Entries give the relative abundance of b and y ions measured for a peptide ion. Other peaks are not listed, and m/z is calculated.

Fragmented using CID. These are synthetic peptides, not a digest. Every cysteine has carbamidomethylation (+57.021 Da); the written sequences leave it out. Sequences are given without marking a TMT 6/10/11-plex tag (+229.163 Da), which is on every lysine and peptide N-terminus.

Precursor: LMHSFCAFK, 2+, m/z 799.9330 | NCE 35
343.254 55 b1
349.696 1 b4++
376.276 40 y1
377.710 3 y4++
474.295 65 b2
523.344 40 y2
538.765 1 b7++
563.289 11 y7++
594.381 33 y3
611.354 48 b3
612.299 10 b8++
628.810 14 y8++
698.386 32 b4
754.412 61 y4
845.454 17 b5
901.480 44 y5
988.512 100 y6
1005.485 13 b6
1076.522 20 b7
1125.571 85 y7
1223.590 24 b8
1256.612 56 y8

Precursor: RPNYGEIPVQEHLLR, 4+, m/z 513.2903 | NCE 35
175.119 3 y1
269.677 8 y4++
288.203 5 y2
334.198 2 y5++
380.719 3 b4++
386.271 7 b1
398.227 2 y6++
401.287 11 y3
409.230 2 b5++
447.761 4 y7++
473.751 34 b6++
483.324 3 b2
485.265 5 y12+++
496.288 16 y8++
523.279 2 y13+++
530.293 100 b7++
538.346 18 y4
550.625 17 b12+++
552.830 3 y9++
555.630 1 y14+++
578.819 10 b8++
588.319 7 b13+++
597.367 2 b3
617.351 1 y10++
626.014 6 b14+++
628.353 43 b9++
645.862 2 y11++
667.389 18 y5
692.383 19 b10++
756.904 16 b11++
760.430 1 b4
795.447 16 y6
894.516 2 y7
946.494 1 b6

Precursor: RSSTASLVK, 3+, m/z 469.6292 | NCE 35
188.642 2 y1++
193.639 2 b1++
237.155 4 b2++
238.176 4 y2++
280.671 4 b3++
294.718 3 y3++
331.195 7 b4++
338.234 5 y4++
366.714 15 b5++
373.752 5 y5++
376.276 100 y1
386.271 5 b1
410.230 37 b6++
424.276 13 y6++
473.303 2 b2
475.344 55 y2
511.308 2 y8++
516.306 37 b8++
560.335 3 b3
588.428 21 y3
661.383 3 b4
675.460 14 y4
732.420 4 b5
746.497 4 y5
819.452 9 b6
847.545 1 y6
932.536 5 b7
934.577 3 y7
1031.605 3 b8

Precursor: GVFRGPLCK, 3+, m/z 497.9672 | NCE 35
188.642 4 y1++
268.657 6 y2++
287.192 7 b1
325.199 2 y3++
345.218 45 b4++
373.729 31 b5++
376.276 44 y1
386.260 18 b2
402.236 11 y5++
422.256 2 b6++
478.798 15 b7++
480.287 3 y6++
533.328 20 b3
536.306 100 y2
553.821 13 y7++
558.813 12 b8++
603.355 10 y8++
649.390 20 y3
689.430 4 b4
746.451 17 b5
803.465 32 y5
956.588 1 b7
1106.634 2 y7

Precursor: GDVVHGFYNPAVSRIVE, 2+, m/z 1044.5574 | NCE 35
360.213 1 y3
402.219 14 b2
501.287 9 b3
552.787 1 b8++
600.355 16 b4
603.346 4 y5
609.809 3 b9++
658.335 4 b10++
693.854 4 b11++
702.414 2 y6
737.414 9 b5
743.388 7 b12++
744.883 13 y13++
773.452 4 y7
786.904 8 b13++
794.436 65 b6
843.952 3 y15++
864.955 12 b14++
870.504 17 y8
901.465 4 y16++
921.497 23 b15++
941.504 8 b7
971.031 100 b16++
984.547 7 y9
1104.568 4 b8
1147.611 7 y10
1218.610 12 b9
1294.679 4 y11
1315.663 2 b10
1351.700 19 y12
1386.700 3 b11
1485.769 3 b12
1488.759 19 y13
1587.828 5 y14
1686.896 5 y15
1728.902 3 b14
1801.923 1 y16
1841.986 2 b15

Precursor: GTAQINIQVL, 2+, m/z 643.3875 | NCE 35
231.170 12 y2
359.229 25 y3
472.313 25 y4
586.356 100 y5
587.335 50 b4
700.419 37 b5
814.462 37 b6
927.546 87 b7
1055.605 62 b8